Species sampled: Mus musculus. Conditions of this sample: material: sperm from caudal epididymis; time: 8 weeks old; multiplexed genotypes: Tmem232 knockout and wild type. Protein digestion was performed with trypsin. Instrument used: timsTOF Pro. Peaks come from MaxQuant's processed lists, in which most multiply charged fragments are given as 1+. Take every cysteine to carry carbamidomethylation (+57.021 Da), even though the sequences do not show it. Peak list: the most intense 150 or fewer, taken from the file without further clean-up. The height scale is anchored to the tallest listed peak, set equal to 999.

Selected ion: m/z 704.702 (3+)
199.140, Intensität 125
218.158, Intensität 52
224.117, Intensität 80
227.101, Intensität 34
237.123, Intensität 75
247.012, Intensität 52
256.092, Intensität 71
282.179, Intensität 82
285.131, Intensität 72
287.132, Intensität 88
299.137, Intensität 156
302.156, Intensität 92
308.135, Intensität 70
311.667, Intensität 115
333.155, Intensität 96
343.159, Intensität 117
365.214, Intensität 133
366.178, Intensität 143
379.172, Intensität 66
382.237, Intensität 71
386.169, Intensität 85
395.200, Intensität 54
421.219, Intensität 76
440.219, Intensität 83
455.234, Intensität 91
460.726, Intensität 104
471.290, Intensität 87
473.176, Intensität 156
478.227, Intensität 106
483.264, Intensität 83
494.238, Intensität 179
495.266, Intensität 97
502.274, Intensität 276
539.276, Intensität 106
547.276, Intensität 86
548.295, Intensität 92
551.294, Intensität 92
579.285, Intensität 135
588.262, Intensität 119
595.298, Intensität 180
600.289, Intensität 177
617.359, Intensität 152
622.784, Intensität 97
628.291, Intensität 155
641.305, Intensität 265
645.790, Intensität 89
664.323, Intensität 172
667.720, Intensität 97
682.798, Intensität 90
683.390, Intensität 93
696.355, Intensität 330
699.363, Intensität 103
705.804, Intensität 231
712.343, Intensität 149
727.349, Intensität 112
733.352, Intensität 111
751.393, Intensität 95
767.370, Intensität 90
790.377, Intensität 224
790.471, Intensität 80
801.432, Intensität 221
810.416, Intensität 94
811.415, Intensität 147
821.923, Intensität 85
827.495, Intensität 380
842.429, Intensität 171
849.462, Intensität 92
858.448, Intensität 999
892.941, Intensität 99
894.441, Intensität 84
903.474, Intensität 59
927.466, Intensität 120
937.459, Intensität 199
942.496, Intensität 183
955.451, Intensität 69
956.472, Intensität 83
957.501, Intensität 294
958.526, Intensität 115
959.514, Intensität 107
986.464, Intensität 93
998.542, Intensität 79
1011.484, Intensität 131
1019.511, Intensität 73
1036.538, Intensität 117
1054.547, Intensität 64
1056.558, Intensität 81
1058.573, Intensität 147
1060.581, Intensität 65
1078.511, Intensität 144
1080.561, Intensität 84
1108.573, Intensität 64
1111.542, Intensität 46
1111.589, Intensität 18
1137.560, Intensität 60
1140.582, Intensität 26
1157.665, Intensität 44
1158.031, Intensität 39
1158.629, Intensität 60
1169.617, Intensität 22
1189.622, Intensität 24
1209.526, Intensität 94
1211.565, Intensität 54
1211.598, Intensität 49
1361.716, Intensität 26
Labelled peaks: 365.214 [y3] | 502.274 [y4] | 801.432 [y7] | 858.448 [y8] | 957.501 [y9] | 1058.573 [y10] | 1361.716 [y13] | 842.429 [y16++] | 892.941 [y17++] | 942.496 [y18++] | 955.451 [b9] | 478.227 [b9++] | 1054.547 [b10] | 421.219 [y8-NH3++] | 1140.582 [y11-NH3] | 733.352 [b7-H2O] | 790.377 [b8-H2O] | 937.459 [b9-H2O] | 1036.538 [b10-H2O] | 1137.560 [b11-H2O] | 927.466 [a9] | 343.159 [internal-VGAD] | 366.178 [internal-DLH]
Matches:
* EVVTNHAGFVTVGADLHFAK (prob. 99%)
Modifications: none | Protein: Phospholipid transfer protein (Pltp, P55065) | Species: Mus musculus | Neutral mass: 2111.084 Da